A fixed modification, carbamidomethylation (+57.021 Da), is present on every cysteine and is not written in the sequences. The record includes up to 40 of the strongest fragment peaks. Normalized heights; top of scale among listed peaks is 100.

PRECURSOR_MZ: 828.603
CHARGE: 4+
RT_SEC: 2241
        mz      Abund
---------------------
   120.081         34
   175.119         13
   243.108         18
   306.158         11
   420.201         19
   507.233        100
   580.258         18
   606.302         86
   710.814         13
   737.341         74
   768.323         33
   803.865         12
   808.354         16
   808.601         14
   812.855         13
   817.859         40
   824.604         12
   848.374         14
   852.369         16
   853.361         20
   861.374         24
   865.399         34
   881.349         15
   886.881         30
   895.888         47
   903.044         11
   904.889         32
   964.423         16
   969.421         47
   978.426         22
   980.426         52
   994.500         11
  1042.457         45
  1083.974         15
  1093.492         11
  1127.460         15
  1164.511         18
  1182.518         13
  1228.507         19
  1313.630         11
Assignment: RGHNDGEDSLTHTDVSSFQTM[+15.9949]DQMVSNMR
Certainty: high
Modified residues: oxidation on M21
Protein match: Myeloid leukemia factor 1 (MLF1, P58340)
Location: 55-83
Species: Homo sapiens
Precursor neutral mass: 3310.383 Da
Residues whose order the peaks leave open: R1-D5, G6-D8, S9-T11, H12-T13
Peak assignments: y1 at 175.12 | y2 at 306.16 | y3 at 420.20 | y4 at 507.23 | y5 at 606.30 | y6 at 737.34 | y7 at 865.40 | y8 at 980.43 | y9 at 1127.46 | y10 at 1228.51 | b5 at 580.26 | b8 at 881.35 | b11 at 1182.52 | b13²⁺ at 710.81 | b14²⁺ at 768.32 | b15²⁺ at 817.86 | b16²⁺ at 861.37 | b17²⁺ at 904.89 | b18²⁺ at 978.43 | b19²⁺ at 1042.46 | y7-NH3 at 848.37 | b11-H2O at 1164.51 | b16-H2O²⁺ at 852.37 | b17-H2O²⁺ at 895.89 | b18-H2O²⁺ at 969.42 | b20-H2O²⁺ at 1083.97 | imm(F) at 120.08

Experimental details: Sample origin: Homo sapiens. Protease used: trypsin. Method used for fragmentation: HCD.